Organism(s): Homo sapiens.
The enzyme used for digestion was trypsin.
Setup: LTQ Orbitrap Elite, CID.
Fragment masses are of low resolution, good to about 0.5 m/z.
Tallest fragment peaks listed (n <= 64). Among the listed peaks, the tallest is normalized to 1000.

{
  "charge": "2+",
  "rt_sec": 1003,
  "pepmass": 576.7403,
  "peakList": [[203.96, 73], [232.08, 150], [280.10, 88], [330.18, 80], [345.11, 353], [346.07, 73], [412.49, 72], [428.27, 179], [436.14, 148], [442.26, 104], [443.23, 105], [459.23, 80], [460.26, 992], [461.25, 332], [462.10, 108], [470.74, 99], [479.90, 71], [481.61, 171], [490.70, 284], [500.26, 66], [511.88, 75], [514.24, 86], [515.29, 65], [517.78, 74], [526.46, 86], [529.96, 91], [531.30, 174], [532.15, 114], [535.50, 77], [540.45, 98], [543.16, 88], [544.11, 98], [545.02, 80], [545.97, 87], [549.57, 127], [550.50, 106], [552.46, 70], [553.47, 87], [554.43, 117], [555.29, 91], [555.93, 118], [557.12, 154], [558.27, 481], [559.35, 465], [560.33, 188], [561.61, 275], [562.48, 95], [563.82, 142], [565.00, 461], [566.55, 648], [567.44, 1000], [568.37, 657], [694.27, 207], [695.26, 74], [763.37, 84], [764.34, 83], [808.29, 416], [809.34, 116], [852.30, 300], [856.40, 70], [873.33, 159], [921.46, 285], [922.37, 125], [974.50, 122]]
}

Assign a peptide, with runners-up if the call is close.
C(+57.02)ALNEERTC(+57.02)
ID confidence: firm

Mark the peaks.
a2 203.96; b2 232.08; y2 280.10; b3 345.11; y3 436.14; b4 459.23; precursor-H2O(2+) 567.44; y5 694.27; y5+i 695.26; y6 808.29; y6+i 809.34; b7-NH3 856.40; b7 873.33; y7 921.46; y7+i 922.37

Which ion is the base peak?
m/z 567.44, ion precursor-H2O(2+), the whole peptide after loss of water.

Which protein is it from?
Methylcytosine dioxygenase TET2 (TET2, Q6N021), residues 1263 to 1271.